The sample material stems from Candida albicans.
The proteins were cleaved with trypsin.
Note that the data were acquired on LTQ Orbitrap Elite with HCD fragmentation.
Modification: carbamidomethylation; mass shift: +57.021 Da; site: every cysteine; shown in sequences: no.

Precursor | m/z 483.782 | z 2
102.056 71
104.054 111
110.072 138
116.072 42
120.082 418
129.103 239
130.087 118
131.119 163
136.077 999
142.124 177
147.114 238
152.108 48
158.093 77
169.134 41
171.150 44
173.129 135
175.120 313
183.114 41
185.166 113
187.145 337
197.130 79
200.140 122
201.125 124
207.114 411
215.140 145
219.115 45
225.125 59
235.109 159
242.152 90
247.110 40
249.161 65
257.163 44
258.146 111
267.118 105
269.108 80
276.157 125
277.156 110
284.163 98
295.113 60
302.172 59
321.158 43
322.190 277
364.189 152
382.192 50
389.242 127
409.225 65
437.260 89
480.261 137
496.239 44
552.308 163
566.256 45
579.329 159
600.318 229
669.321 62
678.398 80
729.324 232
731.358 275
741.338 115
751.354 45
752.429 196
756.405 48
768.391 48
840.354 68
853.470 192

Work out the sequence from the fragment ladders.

The precursor ion (m/z 483.782, charge 2+) has a neutral mass of 965.549 Da.

From a start of water plus a proton (19.018), the y ions read from the C-terminal end:
y1 147.114: +128.096 = K
y2 276.157: +129.043 = E
y3 389.242: +113.085 = L/I
y4 552.308: +163.066 = Y
y6 752.429: +200.121 = a gap that could be L/I + S, or T + V
y7 853.470: +101.041 = T
Remaining mass between the last y ion and MH+: 113.09 = L/I

b ladder from the N-terminus, baseline proton = 1.007:
b2 215.140: +214.133 = a gap that could be L/I + T
b3 302.172: +87.032 = S

From b 302.172, y 552.308 and the neutral mass: 113.08 = L/I

The matching sequence is ITSIYLEK, which has a calculated mass of 965.543 Da. The steps do not tell L from I, so the letters chosen there are not shown by the ladders.

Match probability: 99%
Assigned peaks: 136.077 -> imm. Y, 187.145 -> a2, 129.103 -> y1-H2O, 147.114 -> y1, 752.429 -> y6, 853.470 -> y7, 552.308 -> y4, 364.189 -> internal-SIY, 215.140 -> b2, 389.242 -> y3, 276.157 -> y2, 130.087 -> y1-NH3, 258.146 -> y2-H2O, 284.163 -> b3-H2O, 197.130 -> b2-H2O, 102.056 -> imm. E, 302.172 -> b3
Likely interfering peptide: KNPDDVVVVAAYR [z=3] - 175.120 -> y1, 480.261 -> y4, 579.329 -> y5, 669.321 -> b6, 678.398 -> y6, 768.391 -> b7